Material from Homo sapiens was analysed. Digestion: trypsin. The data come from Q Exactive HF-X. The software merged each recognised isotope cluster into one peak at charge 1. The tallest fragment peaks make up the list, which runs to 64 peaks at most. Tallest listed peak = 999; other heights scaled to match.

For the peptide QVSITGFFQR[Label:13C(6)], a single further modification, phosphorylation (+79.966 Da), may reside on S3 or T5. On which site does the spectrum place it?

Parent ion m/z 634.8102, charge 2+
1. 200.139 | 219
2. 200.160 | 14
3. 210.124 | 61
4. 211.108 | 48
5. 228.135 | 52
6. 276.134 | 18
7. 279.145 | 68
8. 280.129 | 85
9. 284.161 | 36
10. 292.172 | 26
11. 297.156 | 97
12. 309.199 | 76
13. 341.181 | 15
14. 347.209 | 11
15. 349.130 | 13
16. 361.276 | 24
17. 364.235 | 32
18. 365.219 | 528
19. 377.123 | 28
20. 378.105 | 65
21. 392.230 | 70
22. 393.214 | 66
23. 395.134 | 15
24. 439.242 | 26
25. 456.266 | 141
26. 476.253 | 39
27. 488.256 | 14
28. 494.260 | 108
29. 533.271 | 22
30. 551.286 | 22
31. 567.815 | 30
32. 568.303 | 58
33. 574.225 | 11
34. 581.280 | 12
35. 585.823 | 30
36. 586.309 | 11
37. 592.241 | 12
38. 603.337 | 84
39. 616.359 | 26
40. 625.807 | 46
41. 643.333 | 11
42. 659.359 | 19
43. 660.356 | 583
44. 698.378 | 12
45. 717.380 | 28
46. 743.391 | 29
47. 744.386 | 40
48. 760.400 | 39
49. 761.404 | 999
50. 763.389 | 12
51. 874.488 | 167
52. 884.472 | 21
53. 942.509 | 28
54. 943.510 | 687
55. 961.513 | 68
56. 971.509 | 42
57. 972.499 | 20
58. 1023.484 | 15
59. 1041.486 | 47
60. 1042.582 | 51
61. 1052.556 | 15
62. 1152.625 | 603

The site is S3, and the peptide is written QVS[Phospho]ITGFFQR[Label:13C(6)]. The signal assigned to b3 at 395.134, y6 at 761.404 and y7 at 874.488 is compatible with S3 and not with T5.

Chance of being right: 99%
What each peak is:
200.139 → a2
210.124 → b2-H2O
211.108 → b2-NH3
228.135 → b2
276.134 → FQ internal
292.172 → y2-NH3
297.156 → b3-H3PO4
309.199 → y2
377.123 → b3-H2O
378.105 → b3-NH3
395.134 → b3
439.242 → y3-NH3
456.266 → y3
585.823 → precursor-H3PO4++
586.309 → y4-NH3
592.241 → b5-NH3
603.337 → y4
625.807 → precursor-H2O++
643.333 → y5-NH3
660.356 → y5
743.391 → y6-H2O
761.404 → y6
874.488 → y7
943.510 → y8-H3PO4
1023.484 → y8-H2O
1041.486 → y8
1042.582 → y9-H3PO4